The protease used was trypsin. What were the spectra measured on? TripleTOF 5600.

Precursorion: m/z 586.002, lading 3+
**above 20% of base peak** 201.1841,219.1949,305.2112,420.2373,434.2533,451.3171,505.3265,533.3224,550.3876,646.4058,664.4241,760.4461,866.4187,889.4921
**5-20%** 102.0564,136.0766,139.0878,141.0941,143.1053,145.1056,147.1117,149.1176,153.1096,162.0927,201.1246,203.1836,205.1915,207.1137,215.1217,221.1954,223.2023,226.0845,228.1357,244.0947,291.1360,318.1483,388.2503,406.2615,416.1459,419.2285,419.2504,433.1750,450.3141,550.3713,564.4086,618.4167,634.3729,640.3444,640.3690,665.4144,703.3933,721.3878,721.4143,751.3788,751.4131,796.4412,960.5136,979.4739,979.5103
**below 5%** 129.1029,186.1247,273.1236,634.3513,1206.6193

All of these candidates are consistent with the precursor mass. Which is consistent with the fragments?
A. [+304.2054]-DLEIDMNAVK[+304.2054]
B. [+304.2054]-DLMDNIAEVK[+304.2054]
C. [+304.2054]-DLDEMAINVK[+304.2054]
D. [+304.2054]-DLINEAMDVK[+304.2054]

Candidate D: [+304.2054]-DLINEAMDVK[+304.2054]. Count of matched b and y ions: 5 for A, 5 for B, 7 for C and 12 for D.

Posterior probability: 90%
Ion assignments: 451.3171: y1, 420.2373: b1, 533.3224: b2, 646.4058: b3, 760.4461: b4, 550.3876: y2, 434.2533: y5++, 305.2112: cleaved tag, 889.4921: b5, 505.3265: a2, 665.4144: y3, 979.5103: y6-NH3, 960.5136: b6, 796.4412: y4, 618.4167: a3, 228.1357: int. IN, 1206.6193: b8